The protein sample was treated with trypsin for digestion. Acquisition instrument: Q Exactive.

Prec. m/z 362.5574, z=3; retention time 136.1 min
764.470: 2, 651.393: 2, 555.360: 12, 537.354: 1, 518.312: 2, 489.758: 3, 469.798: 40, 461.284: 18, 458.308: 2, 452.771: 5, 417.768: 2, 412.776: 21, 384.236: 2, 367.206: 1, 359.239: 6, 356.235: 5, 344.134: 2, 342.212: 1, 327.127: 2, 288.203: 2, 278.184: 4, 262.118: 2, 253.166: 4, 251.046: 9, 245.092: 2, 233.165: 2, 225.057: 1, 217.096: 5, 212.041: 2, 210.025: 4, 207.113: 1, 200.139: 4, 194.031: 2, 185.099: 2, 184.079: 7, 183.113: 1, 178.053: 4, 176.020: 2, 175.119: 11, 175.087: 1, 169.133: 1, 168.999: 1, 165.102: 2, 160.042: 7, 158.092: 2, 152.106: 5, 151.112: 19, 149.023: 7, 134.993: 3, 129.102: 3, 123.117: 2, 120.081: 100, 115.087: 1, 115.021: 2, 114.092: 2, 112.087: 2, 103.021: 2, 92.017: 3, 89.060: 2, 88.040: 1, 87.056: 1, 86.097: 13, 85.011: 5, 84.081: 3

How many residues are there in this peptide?
A total of 9 residues.

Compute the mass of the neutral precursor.
The value is 1084.650 Da, the product of (m/z − 1.00728) and 3.

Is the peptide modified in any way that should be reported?
No, there is none to report.

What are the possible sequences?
{"FNLRPVAIR": 0.99}

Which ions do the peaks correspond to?
86.097  immonium L/I
87.056  immonium N
112.087  immonium R-17
120.081  immonium F
158.092  y1-17
175.119  y1
245.092  b2-17
262.118  b2
278.184  y5(2+)
288.203  y2
342.212  y3-17
356.235  y6(2+)
359.239  y3
384.236  internal NLR
412.776  y7(2+)
458.308  y4
461.284  y8-17(2+)
469.798  y8(2+)
555.360  y5